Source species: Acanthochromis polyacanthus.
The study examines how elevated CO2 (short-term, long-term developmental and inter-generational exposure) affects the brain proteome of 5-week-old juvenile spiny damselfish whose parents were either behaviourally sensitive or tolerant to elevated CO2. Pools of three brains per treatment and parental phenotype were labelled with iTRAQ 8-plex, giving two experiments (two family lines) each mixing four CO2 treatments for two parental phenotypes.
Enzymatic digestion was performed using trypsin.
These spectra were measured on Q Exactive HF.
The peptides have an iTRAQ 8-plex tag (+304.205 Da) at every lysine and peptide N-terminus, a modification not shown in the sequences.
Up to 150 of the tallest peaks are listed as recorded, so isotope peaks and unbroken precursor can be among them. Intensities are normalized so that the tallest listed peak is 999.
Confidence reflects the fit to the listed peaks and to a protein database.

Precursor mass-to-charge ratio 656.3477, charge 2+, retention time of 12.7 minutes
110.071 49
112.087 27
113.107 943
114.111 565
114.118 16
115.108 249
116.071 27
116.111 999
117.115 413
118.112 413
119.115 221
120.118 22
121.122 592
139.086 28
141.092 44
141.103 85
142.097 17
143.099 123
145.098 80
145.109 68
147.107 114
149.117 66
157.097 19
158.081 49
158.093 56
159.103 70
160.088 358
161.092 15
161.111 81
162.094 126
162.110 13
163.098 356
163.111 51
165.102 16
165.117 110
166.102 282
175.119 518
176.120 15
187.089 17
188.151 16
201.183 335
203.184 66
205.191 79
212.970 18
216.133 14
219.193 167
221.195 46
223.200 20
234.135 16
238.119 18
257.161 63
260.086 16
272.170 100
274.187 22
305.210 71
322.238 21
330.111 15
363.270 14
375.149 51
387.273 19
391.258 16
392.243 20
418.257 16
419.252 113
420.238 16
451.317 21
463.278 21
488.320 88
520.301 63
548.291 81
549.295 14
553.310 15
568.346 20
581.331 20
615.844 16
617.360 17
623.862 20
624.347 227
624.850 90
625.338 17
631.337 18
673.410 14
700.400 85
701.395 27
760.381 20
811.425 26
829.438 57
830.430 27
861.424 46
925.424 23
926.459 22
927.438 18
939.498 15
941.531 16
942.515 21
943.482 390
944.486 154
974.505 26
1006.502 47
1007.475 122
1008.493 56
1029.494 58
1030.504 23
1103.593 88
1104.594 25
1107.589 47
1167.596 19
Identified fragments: y_1 +R 175.12; y_2 +V 274.19; y_3 +L 387.27; y_4 +T 488.32; y_5 +E 617.36; b_1 +N 419.25; b_2 +E 548.29; b_5 +M[Oxidation]ET 925.42; y_1-NH3 158.09; y_2-NH3 257.16; y_6-CH4SO 700.40; y_7-CH4SO 829.44; b_3-CH4SO 631.34; b_4-CH4SO 760.38; b_5-CH4SO 861.42; b_6-CH4SO 974.51; a_1 391.26; a_2 520.30; prec-CH4SO^2 624.35; immonium R-NH3 112.09; whole tag 305.21; reporter ion 113.11; reporter ion 114.11; reporter ion 114.12; reporter ion 115.11; reporter ion 116.11; reporter ion 117.12; reporter ion 118.11; reporter ion 119.12; reporter ion 120.12; reporter ion 121.12; y_1 M+1 176.12; b_2 M+1 549.30; prec-CH4SO^2 M+1 624.85
Suggested sequence: NEM[Oxidation]ETLVR
ID confidence: 0.99
Close rivals: none close
Formula: C47[13C]7H94N15[15N]O19S | Monoisotopic mass: 1310.6807 Da | Matched intensity: 57% | Cleavages seen: 7 of 7 | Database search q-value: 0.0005 | Source protein: Dihydropyrimidinase like 5b (A0A3Q1EZZ6) | Precursor neutral mass: 1310.681 Da